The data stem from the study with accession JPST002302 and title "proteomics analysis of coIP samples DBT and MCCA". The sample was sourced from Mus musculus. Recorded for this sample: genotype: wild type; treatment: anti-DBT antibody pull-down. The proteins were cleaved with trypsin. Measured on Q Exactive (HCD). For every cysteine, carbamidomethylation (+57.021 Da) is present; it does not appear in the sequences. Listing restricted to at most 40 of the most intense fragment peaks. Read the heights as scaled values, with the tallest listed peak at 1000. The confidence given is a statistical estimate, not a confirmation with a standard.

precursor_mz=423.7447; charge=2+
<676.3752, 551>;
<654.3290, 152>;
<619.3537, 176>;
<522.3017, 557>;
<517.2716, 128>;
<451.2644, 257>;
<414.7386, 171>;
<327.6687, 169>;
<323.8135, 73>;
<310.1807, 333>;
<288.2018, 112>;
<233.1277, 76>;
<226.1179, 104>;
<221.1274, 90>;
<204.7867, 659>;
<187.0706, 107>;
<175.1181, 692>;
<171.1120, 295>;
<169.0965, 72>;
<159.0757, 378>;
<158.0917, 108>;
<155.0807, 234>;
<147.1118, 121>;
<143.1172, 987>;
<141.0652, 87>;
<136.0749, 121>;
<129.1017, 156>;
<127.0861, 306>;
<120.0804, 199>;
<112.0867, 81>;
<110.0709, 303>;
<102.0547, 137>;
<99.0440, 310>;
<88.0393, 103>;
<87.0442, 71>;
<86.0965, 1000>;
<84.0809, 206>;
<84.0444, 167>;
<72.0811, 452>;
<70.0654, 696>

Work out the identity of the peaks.
175.1181 y1, 288.2018 y2, 451.2644 y3, 522.3017 y4, 619.3537 y5, 310.1807 y5(2+), 676.3752 y6, 171.1120 b2, 158.0917 y1-17, 143.1172 a2, 414.7386 prec-18(2+), 127.0861 GP-28 internal, 155.0807 GP internal, 169.0965 PA internal, 226.1179 GPA internal, 70.0654 P immonium, 86.0965 L/I immonium, 112.0867 R-17 immonium, 136.0749 Y immonium

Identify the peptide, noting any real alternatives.
GLGPAYLR (99%)